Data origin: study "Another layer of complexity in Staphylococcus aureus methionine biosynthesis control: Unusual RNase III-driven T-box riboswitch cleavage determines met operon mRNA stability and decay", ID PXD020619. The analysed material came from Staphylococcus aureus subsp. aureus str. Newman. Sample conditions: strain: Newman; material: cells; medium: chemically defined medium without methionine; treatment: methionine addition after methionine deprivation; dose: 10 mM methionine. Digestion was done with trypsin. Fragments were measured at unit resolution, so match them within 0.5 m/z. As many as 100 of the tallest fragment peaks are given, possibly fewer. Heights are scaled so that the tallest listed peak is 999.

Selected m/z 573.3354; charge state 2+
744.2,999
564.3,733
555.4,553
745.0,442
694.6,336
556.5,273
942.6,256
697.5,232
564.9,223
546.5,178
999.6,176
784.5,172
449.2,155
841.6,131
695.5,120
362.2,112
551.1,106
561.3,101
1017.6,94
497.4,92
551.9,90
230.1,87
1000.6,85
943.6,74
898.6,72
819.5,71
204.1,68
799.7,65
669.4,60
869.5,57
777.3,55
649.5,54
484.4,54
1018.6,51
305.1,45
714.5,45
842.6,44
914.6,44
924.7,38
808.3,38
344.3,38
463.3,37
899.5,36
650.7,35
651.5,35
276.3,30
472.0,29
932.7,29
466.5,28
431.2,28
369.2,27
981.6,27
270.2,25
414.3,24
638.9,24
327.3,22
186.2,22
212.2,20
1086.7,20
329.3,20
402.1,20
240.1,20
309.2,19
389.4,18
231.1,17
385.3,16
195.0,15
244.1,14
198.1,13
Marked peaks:
  204.1 y2
  305.1 y3
  362.2 y4
  449.2 y5
  649.5 y7
  819.5 y9
  932.7 y10
  327.3 b2
  497.4 b4
  697.5 b6
  784.5 b7
  841.6 b8
  942.6 b9
  999.6 b10
  344.3 y4-18
  431.2 y5-18
  924.7 b9-18
  981.6 b10-18
  669.4 a6
  564.3 prec-18^2
  842.6 b8 M+1
  943.6 b9 M+1
  1000.6 b10 M+1
Suggested sequence: (cam)-RLGISLSGTGK
Confidence: 0.80
Next best: none
Neutral mass: 1144.656 Da